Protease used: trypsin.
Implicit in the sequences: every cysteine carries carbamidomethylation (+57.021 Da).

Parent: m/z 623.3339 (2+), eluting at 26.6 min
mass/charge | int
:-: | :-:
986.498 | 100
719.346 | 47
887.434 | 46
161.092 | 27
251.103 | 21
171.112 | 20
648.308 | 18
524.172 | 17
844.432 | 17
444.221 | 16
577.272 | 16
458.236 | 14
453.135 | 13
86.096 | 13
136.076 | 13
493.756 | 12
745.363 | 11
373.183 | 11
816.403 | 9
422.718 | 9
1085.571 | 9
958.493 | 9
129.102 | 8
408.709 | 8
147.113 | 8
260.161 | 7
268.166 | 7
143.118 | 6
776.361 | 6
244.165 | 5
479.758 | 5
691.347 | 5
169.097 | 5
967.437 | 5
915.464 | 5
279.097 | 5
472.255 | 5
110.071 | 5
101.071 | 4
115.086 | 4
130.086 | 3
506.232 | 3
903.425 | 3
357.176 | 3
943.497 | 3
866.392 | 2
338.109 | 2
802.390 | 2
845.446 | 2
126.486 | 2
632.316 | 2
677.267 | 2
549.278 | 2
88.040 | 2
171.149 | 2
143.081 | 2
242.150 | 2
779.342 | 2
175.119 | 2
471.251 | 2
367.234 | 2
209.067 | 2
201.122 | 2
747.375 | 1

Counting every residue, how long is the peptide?
It has 14 residues.

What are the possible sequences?
1) AAPAEHAAPAVVAA 0.99

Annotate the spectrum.
161.092 -> y2 | 260.161 -> y3 | 143.081 -> b2 | 577.272 -> b6 | 648.308 -> b7 | 719.346 -> b8 | 816.403 -> b9 | 887.434 -> b10 | 444.221 -> b10 2+ | 986.498 -> b11 | 493.756 -> b11 2+ | 1085.571 -> b12 | 242.150 -> y3-H2O | 115.086 -> a2 | 549.278 -> a6 | 691.347 -> a8 | 143.118 -> int. AV-CO | 169.097 -> int. AP | 171.112 -> int. AV | 268.166 -> int. PAV | 367.234 -> int. PAVV | 506.232 -> int. PAEHA | 110.071 -> immonium H

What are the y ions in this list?
y2 and y3.

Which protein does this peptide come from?
Uncharacterized protein (SMACR_03483, A0A8S8ZQJ9), residues 134 to 147.

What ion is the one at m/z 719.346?
The peak at m/z 719.346 is assigned to b8, which represents the first 8 residues (AAPAEHAA), charge 1+.

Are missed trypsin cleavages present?
The peptide contains none.